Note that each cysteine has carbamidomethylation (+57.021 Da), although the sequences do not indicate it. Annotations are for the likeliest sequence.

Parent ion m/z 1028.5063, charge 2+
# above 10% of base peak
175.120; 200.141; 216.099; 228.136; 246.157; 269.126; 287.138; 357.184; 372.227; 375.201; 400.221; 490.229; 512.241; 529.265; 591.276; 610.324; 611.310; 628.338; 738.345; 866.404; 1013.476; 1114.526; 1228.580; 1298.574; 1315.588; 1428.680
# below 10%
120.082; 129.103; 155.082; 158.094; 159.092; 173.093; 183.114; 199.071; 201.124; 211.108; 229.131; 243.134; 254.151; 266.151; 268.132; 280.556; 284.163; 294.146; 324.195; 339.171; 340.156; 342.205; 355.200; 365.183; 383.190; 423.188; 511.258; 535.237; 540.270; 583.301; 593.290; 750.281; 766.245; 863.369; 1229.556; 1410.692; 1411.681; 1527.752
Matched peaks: {"y1": 175.120, "y2": 246.157, "y3": 375.201, "y4": 490.229, "y5": 591.276, "y6": 738.345, "y7": 866.404, "y8": 1013.476, "y9": 1114.526, "y11": 1315.588, "y12": 1428.680, "y13": 1527.752, "b2": 173.093, "b3": 287.138, "b4": 400.221, "b5": 529.265, "b6": 628.338, "y1-NH3": 158.094, "y2-NH3": 229.131, "y11-NH3": 1298.574, "b2-H2O": 155.082, "b3-H2O": 269.126, "b4-NH3": 383.190, "b5-H2O": 511.258, "b5-NH3": 512.241, "b6-H2O": 610.324, "b6-NH3": 611.310, "a4": 372.227, "int LS-H2O": 183.114, "int NI-CO": 200.141, "int LS": 201.124, "int TN": 216.099, "int NI": 228.136, "int IE": 243.134, "int IEV-H2O": 324.195, "int IEV": 342.205, "imm. F": 120.082}
Ranking:
1. ATNIEVLSNTFQFTN[+0.9840]EAR, probability 99%
Mods: deamidation on N15
Chemical formula: C89H138N24O32
Share of listed intensity explained: 82%
Protein match: Cold shock domain-containing protein E1 (CSDE1, O75534)
Location: 331-348
Taxon: Homo sapiens
Measured neutral mass: 2054.998 Da
Residues whose order the peaks leave open: A1-T2, S8-N9

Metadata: Organism(s): Homo sapiens. Digestion was done with trypsin. Fragmentation = HCD.